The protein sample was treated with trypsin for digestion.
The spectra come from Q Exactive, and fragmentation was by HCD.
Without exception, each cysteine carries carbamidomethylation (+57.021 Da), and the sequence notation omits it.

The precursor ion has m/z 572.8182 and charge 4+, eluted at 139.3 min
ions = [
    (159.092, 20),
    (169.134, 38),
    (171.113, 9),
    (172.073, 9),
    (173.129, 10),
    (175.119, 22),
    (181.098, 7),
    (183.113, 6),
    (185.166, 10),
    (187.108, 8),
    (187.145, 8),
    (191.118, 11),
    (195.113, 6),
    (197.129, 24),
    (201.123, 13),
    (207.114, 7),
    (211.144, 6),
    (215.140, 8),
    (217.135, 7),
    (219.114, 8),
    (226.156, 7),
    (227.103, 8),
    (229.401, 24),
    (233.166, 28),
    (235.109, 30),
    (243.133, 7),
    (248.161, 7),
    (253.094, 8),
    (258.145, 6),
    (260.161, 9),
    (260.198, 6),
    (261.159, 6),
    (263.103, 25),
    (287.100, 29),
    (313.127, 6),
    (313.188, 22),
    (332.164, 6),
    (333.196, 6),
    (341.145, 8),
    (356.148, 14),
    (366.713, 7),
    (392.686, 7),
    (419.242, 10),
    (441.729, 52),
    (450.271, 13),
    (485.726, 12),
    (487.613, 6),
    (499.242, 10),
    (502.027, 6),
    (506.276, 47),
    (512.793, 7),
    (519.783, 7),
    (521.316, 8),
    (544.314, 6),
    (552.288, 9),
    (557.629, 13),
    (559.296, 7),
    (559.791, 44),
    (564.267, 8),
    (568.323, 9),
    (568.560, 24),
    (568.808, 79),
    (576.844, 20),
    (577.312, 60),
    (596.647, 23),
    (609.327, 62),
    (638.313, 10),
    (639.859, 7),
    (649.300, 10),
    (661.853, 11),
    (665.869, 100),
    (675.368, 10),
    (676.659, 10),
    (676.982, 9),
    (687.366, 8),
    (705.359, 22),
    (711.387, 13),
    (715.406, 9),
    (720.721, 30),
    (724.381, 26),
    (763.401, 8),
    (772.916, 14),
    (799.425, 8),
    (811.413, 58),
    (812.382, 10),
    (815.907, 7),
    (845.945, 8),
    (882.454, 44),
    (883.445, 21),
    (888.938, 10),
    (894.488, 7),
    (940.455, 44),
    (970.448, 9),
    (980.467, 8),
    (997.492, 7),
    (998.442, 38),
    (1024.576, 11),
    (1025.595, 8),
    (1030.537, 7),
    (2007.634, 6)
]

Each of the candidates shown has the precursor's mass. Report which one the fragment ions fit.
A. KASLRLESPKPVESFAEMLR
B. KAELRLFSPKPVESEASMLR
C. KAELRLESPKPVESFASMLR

Result: C, KAELRLESPKPVESFASMLR. Matched ions (b and y): 3 for A, 6 for B and 13 for C.

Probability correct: 99%
Fragment matches: {"y1": 175.119, "b2-NH3": 183.113, "int. SPK": 313.188, "int. SML": 332.164, "y3": 419.242, "b12^3": 450.271, "y4": 506.276, "b9^2": 512.793, "y5-H2O": 559.296, "y10-H2O^2": 559.791, "precursor-NH3^4": 568.560, "b10^2": 576.844, "y5": 577.312, "y19^3": 720.721, "y6": 724.381, "y7": 811.413, "y15^2": 845.945, "y8": 940.455, "b9": 1024.576}